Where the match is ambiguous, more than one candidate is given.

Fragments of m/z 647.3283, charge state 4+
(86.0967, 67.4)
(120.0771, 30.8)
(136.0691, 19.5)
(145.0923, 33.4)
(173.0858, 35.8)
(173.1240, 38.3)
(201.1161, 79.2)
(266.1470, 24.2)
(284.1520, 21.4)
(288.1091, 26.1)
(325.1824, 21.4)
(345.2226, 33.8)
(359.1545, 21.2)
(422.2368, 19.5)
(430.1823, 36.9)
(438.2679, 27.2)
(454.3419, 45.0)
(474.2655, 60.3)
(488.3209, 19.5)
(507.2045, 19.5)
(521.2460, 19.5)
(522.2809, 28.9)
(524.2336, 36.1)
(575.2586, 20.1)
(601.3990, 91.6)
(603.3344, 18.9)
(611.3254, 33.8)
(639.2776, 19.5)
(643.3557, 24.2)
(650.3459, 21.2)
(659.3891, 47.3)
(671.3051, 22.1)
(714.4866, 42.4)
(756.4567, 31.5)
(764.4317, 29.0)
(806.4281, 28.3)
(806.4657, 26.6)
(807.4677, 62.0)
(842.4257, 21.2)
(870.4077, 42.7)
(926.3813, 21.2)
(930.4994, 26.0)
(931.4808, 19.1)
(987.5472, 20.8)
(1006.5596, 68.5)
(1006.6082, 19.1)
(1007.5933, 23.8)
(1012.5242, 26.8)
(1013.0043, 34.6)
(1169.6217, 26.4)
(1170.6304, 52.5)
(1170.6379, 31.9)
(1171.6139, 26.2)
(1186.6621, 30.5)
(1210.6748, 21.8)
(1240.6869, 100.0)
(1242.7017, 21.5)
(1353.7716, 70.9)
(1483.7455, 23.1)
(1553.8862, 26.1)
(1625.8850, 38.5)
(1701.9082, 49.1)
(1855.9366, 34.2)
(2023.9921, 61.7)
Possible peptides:
1. TADAAGDGTTTATVLAYSIFK[Carbamidomethyl]EGLR, 0.70
Marked peaks:
86.0967	immonium L/I
145.0923	a(2)
173.0858	b(2)
288.1091	b(3)
345.2226	y(3)
359.1545	b(4)
430.1823	b(5)
474.2655	y(4)
643.3557	y(17)^3
659.3891	y(5)
806.4657	y(6)
1006.5596	y(8)
1169.6217	y(9)
1170.6379	y(9) isotope
1240.6869	y(10)
1353.7716	y(11)
1553.8862	y(13)

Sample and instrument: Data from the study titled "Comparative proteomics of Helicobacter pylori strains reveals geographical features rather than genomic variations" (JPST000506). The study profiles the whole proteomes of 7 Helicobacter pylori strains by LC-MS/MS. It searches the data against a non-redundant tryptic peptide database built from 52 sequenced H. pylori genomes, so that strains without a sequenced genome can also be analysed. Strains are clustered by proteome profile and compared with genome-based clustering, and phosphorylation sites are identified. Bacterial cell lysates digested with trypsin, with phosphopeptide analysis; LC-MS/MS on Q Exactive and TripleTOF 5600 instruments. Experimental condition: organism: Helicobacter pylori. Proteolysis: trypsin.